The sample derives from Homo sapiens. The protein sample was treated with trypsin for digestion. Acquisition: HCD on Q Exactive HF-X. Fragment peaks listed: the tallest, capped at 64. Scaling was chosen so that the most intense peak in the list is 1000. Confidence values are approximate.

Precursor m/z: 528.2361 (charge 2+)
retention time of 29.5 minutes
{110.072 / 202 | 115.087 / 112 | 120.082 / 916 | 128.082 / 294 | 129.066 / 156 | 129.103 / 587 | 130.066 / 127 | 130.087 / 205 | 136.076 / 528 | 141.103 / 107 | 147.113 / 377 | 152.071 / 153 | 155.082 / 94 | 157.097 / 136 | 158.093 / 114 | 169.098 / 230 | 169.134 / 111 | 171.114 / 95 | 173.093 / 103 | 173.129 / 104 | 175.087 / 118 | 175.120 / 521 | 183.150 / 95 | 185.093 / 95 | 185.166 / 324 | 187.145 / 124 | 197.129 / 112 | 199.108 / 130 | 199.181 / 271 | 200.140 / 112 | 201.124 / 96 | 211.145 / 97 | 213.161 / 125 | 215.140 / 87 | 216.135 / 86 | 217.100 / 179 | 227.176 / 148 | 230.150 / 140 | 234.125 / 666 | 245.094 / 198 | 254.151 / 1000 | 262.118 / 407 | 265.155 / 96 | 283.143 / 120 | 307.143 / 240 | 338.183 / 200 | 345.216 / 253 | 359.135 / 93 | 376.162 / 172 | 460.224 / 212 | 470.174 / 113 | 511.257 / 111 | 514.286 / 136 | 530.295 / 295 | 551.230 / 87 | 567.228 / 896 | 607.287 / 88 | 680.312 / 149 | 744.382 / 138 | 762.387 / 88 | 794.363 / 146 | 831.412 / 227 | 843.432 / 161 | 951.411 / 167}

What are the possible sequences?
NFNLPM[+31.9898]C[+57.0215]K
Conf.: high
Competing matches: none in contention

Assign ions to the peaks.
* 147.113 = y1
* 307.143 = y2
* 470.174 = y3
* 567.228 = y4
* 680.312 = y5
* 794.363 = y6
* 262.118 = b2
* 376.162 = b3
* 129.103 = y1-H2O
* 130.087 = y1-NH3
* 245.094 = b2-NH3
* 359.135 = b3-NH3
* 234.125 = a2
* 120.082 = imm. F

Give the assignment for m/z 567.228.
The signal at m/z 567.228 is annotated y4: the last 4 residues (PMCK), charge 1+.

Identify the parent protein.
Succinyl-CoA:3-ketoacid coenzyme A transferase 1, mitochondrial (OXCT1, P55809), residues 229 to 236.

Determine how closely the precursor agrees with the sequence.
The calculated m/z equals 528.2361; accordingly, the error equals +0.1 ppm.

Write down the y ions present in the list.
y1, y2, y3, y4, y5 and y6.